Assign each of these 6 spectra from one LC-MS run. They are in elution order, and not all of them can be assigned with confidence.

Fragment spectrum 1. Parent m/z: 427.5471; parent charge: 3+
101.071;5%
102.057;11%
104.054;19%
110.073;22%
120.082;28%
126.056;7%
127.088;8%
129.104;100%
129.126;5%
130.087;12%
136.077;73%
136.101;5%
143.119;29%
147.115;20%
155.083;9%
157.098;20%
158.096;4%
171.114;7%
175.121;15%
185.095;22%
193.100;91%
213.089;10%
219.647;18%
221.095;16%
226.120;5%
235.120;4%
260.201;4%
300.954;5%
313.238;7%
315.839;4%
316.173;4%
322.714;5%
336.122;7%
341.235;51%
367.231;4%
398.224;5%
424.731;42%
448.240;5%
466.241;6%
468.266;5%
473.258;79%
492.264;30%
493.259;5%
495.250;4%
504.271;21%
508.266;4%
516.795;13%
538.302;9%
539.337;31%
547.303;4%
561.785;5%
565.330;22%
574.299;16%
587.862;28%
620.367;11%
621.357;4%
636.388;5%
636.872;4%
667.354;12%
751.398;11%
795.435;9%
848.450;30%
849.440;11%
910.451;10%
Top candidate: GYDPPMKPYGR
Reliability: almost certain
Other possibilities: n/a
Protein match: Heme-binding protein 1 (HEBP1, Q9NRV9); Residues: 170-180; Specificity: one end was not made by the enzyme
Explained peaks: 104.054 is immonium M | 136.077 is immonium Y | 158.096 is y1-17 | 175.121 is y1 | 193.100 is a2 | 221.095 is b2 | 315.839 is y8^3+ | 316.173 is y8^3+ iso1 | 336.122 is b3 | 424.731 is y7^2+ | 473.258 is y8^2+ | 492.264 is y4 | 751.398 is y6 | 848.450 is y7

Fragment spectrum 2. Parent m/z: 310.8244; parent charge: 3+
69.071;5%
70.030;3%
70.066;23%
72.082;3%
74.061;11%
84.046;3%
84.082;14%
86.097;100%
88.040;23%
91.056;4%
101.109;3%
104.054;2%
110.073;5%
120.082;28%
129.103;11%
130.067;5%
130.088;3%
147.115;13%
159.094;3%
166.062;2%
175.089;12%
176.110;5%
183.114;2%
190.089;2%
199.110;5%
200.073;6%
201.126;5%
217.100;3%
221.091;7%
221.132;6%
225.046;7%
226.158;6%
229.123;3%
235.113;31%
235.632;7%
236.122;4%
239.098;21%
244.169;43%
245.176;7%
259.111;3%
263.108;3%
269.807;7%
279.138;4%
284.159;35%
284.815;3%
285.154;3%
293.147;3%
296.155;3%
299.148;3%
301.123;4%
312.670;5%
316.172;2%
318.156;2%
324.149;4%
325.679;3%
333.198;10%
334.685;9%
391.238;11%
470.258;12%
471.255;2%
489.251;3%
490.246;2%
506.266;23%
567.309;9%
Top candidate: DFTPHWK
Reliability: almost certain
Other possibilities: n/a
Protein match: Transcriptional repressor p66-beta (GATAD2B, Q8WXI9); Residues: 426-432; Specificity: one end was not made by the enzyme
Explained peaks: 70.066 is immonium P | 74.061 is y1^2+ | 84.082 is immonium K-17 | 88.040 is a1 | 101.109 is immonium K | 110.073 is immonium H | 120.082 is immonium F | 129.103 is y1-18 | 130.088 is y1-17 | 147.115 is y1 | 159.094 is immonium W | 235.113 is a2 | 235.632 is y3^2+ | 263.108 is b2 | 284.159 is y4^2+ | 316.172 is y2-17 | 325.679 is y5-18^2+ | 333.198 is y2 | 334.685 is y5^2+ | 470.258 is y3 | 567.309 is y4

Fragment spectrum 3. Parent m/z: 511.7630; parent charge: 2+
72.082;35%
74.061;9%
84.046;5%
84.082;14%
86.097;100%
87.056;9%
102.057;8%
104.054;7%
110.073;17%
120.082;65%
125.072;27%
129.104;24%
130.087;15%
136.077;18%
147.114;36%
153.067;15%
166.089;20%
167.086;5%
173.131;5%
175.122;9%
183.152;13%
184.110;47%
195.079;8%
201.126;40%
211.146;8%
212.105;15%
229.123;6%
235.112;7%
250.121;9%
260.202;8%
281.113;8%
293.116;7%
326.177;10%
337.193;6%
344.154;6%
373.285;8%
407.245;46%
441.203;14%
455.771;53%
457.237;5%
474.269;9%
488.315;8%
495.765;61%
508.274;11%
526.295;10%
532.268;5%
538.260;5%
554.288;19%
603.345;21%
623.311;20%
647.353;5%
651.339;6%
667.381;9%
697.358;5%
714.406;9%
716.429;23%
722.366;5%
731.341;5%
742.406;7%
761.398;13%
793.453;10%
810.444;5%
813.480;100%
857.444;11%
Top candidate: GGFNRPLDF
Reliability: more likely than not
Other possibilities: n/a
Explained peaks: 86.097 is immonium L/I | 87.056 is a2 | 120.082 is immonium F | 166.089 is y1 | 281.113 is y2 | 326.177 is int. PLD | 532.268 is b5 | 647.353 is y5 | 714.406 is a7 | 742.406 is b7 | 761.398 is y6 | 857.444 is b8

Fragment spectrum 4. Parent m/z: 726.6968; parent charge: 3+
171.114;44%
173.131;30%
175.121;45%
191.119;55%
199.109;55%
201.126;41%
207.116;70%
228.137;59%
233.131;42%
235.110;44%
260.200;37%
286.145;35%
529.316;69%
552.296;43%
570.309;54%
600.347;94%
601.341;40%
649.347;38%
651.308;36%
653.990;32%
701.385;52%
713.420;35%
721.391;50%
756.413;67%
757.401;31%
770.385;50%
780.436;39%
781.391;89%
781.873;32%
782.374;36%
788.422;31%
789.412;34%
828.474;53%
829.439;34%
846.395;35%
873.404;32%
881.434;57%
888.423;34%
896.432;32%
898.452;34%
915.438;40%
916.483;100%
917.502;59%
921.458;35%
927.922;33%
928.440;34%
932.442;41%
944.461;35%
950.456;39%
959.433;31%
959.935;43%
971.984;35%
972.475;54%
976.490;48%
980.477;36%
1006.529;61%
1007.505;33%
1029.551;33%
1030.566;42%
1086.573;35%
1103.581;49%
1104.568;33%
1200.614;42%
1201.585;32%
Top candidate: no confident match

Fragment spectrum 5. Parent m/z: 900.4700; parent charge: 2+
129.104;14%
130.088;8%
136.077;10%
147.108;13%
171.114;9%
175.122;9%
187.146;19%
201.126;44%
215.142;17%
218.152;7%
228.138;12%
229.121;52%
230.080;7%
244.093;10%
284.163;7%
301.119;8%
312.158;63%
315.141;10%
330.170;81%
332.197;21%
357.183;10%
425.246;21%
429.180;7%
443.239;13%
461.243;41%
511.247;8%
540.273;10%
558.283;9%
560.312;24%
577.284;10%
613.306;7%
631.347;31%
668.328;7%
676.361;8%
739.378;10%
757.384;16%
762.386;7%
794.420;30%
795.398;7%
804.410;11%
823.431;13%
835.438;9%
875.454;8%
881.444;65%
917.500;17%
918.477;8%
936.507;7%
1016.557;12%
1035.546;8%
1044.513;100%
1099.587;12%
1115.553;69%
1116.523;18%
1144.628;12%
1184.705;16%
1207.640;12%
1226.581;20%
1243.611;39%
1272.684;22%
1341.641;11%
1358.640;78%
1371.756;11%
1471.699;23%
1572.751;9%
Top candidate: DGGAQVQQVLNIEC(cam)LR
Reliability: highly likely
Other possibilities: n/a
Protein match: AP-2 complex subunit alpha-1 (AP2A1, O95782); Residues: 817-832; Specificity: one end was not made by the enzyme
Explained peaks: 175.122 is y1 | 230.080 is b3 | 301.119 is b4 | 429.180 is b5 | 577.284 is y4 | 804.410 is y6 | 917.500 is y7 | 1016.557 is y8 | 1144.628 is y9 | 1272.684 is y10 | 1371.756 is y11

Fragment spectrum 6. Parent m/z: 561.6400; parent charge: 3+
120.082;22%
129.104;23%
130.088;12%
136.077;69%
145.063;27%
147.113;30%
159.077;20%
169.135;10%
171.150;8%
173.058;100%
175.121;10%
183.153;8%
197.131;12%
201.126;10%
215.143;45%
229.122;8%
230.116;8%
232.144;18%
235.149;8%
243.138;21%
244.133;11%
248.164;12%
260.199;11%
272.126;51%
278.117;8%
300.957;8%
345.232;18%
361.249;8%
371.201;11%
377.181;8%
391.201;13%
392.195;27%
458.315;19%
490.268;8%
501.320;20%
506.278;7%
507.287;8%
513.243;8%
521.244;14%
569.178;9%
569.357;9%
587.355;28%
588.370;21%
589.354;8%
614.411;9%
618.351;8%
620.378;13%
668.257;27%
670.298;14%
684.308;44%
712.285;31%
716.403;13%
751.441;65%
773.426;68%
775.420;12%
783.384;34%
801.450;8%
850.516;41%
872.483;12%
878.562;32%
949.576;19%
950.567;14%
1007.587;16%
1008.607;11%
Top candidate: LPAVGISYVVYENMK
Reliability: highly likely
Other possibilities: n/a
Protein match: Mitochondrial adenyl nucleotide antiporter SLC25A24 (SLC25A24, Q6NUK1); Residues: 455-469; Specificity: one end was not made by the enzyme
Explained peaks: 129.104 is y1-18 | 130.088 is y1-17 | 136.077 is immonium Y | 147.113 is y1 | 183.153 is a2 | 392.195 is y3 | 521.244 is y4 | 620.378 is b7-18 | 684.308 is y5 | 783.384 is y6 | 801.450 is b8

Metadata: organism=Homo sapiens. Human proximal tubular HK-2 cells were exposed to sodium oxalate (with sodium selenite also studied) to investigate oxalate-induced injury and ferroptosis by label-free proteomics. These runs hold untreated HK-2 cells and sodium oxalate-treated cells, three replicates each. For digestion, trypsin was used. The measurements used Q Exactive as the mass spectrometer and HCD for fragmentation.